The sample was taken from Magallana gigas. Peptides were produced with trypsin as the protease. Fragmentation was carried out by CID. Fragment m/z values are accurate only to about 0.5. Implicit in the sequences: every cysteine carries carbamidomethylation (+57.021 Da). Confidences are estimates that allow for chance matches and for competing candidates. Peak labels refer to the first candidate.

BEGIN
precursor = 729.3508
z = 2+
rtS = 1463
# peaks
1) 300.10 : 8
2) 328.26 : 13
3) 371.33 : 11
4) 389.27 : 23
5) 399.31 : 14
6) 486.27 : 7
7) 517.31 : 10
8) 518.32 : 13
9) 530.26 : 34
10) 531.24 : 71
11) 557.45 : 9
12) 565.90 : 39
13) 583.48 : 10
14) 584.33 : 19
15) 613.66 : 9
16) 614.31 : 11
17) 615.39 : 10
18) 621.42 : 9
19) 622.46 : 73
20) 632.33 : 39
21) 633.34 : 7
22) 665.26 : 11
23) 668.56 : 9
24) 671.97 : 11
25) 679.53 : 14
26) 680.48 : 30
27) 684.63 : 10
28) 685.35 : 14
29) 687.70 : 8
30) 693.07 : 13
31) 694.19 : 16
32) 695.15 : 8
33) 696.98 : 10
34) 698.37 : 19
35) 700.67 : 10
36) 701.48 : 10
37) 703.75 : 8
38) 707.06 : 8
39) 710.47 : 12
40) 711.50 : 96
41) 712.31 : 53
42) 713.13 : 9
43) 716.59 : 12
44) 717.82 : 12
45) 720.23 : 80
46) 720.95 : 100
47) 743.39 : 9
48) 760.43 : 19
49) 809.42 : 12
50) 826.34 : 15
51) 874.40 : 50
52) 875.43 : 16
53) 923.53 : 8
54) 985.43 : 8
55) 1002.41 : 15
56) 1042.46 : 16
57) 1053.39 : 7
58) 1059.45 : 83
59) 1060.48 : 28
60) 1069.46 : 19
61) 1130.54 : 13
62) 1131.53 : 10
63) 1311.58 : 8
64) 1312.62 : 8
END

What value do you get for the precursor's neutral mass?
In daltons, 1456.687, from (m/z − 1.00728) × 2.

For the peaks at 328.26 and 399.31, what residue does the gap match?
The distance between the peaks is 71.05, which fits the residue mass of alanine (A), 71.04.

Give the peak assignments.
389.27: y3 | 518.32: y4 | 632.33: y5 | 760.43: y6 | 874.40: y7 | 1002.41: y8 | 1059.45: y9 | 530.26: y9^2 | 1130.54: y10 | 565.90: y10^2 | 622.46: y11^2 | 328.26: b3 | 399.31: b4 | 584.33: b6 | 698.37: b7 | 826.34: b8 | 1069.46: b10 | 1311.58: b12 | 614.31: y5-18 | 743.39: y6-17 | 985.43: y8-17 | 1042.46: y9-17 | 809.42: b8-17 | 923.53: b9-17 | 371.33: a4 or y3-18 | 720.23: parent-18^2 | 633.34: y5 iso1 | 875.43: y7 iso1 | 1060.48: y9 iso1 | 1131.53: y10 iso1 | 1312.62: b12 iso1

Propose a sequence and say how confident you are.
VDLAGQNQNENQK 99%

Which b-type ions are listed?
b3, b4, b6, b7, b8, b10 and b12.

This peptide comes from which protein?
Eukaryotic translation initiation factor 4B (CGI_10015124, K1QDY6), residues 215 to 227; number of other genes with the same peptide: 3.

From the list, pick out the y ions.
y3, y4, y5, y6, y7, y8, y9, y10 and y11.